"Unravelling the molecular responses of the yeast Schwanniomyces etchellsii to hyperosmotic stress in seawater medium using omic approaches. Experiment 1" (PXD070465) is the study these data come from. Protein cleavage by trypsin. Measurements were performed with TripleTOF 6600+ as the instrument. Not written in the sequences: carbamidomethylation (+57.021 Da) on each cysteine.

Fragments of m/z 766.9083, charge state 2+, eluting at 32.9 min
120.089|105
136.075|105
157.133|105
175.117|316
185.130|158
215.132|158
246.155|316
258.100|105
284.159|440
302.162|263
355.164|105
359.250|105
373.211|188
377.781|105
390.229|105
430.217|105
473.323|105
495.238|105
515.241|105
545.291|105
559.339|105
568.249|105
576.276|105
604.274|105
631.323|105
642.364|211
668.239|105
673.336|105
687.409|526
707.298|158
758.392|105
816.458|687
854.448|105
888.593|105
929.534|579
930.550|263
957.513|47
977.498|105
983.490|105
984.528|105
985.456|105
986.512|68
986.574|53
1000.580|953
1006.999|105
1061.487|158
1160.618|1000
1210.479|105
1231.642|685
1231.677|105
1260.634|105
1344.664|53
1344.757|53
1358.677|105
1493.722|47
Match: STIACALEQSLLAR (confidence 95%)
Mods: only the fixed ones
Elemental formula: C64H113N19O22S
Calculated monoisotopic mass: 1531.8028 Da
Error: -0.5 ppm
Backbone bonds with an ion: 10 of 13
Residues whose order the peaks leave open: S1-T2, Q9-S10
Peak labels: {"y1": 175.117, "y2": 246.155, "b3-18": 284.159, "b4": 373.211, "a6": 576.276, "b6": 604.274, "y6": 687.409, "p-17^2": 758.392, "y7": 816.458, "y8": 929.534, "y9": 1000.580, "b10": 1061.487, "y10": 1160.618, "y11": 1231.642, "y12": 1344.757, "b13": 1358.677}